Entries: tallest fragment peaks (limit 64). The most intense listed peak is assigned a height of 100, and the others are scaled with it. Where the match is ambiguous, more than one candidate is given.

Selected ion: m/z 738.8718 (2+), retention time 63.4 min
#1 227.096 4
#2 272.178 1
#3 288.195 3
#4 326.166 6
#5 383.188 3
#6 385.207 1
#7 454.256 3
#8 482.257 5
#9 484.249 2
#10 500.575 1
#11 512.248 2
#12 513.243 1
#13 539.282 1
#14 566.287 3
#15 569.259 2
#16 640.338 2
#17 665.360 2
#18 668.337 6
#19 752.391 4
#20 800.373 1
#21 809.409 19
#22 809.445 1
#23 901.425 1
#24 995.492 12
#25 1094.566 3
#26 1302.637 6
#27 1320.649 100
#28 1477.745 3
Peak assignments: y4+ 566.287, y5+ 665.360, y6+ 752.391, y7+ 809.409, y8+ 995.492, y9+ 1094.566, y11+ 1320.649, b4+ 383.188, b5+ 482.257, b6+ 668.337, b12+ 1302.637, a6+ 640.338, internal-PEVW 512.248
Call: GVPEVWGSVYDIR, 0.70 or GVPEVWGSIYDVR, 0.25
More than one peptide fits the precursor and some of the fragments.
Observed mass: 1475.729 Da

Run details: Digestion was done with trypsin.